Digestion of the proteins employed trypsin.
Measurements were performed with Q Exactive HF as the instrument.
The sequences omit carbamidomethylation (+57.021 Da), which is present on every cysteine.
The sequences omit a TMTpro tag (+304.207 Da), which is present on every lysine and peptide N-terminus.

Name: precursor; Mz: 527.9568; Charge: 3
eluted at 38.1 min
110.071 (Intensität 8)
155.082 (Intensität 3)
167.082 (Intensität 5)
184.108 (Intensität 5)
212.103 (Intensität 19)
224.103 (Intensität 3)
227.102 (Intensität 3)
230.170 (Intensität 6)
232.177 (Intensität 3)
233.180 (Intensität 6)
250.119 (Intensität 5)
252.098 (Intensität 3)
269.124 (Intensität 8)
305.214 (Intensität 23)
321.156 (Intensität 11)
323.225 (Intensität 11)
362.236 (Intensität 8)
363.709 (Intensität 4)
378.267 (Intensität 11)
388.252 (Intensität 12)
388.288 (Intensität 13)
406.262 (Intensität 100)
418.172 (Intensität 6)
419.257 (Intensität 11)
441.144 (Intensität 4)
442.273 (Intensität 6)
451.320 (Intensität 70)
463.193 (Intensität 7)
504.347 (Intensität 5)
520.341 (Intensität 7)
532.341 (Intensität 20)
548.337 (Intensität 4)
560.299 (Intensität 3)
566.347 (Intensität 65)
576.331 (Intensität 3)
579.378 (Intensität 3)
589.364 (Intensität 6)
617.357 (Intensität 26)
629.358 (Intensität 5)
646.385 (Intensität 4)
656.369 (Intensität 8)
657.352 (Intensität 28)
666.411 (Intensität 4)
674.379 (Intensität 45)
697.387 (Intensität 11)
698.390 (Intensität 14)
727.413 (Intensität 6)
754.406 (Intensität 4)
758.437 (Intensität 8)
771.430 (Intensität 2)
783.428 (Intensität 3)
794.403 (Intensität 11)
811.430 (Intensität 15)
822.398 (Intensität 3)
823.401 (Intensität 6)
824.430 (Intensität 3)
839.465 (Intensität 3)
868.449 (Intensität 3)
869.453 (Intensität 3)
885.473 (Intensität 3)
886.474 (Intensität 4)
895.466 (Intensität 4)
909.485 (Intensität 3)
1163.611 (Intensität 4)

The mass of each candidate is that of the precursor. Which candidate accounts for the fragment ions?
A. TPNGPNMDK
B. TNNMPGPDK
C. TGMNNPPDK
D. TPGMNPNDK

The answer is A, TPNGPNMDK. The b and y ion matches total 9 for A, 3 for B, 5 for C and 3 for D.

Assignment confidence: secure, 99%
Ion assignments: 155.082 is int(GP); 184.108 is int(PN-CO); 212.103 is int(PN); 269.124 is int(PNG); 305.214 is tag ion; 378.267 is a1; 406.262 is b1; 451.320 is y1; 548.337 is y2-H2O; 566.347 is y2; 589.364 is a3; 617.357 is b3; 646.385 is a4; 656.369 is b4-H2O; 657.352 is b4-NH3; 674.379 is b4; 697.387 is y3; 754.406 is b5-NH3; 771.430 is b5; 794.403 is y4-NH3; 811.430 is y4; 868.449 is b6-NH3; 869.453 is b6-NH3 iso1; 885.473 is b6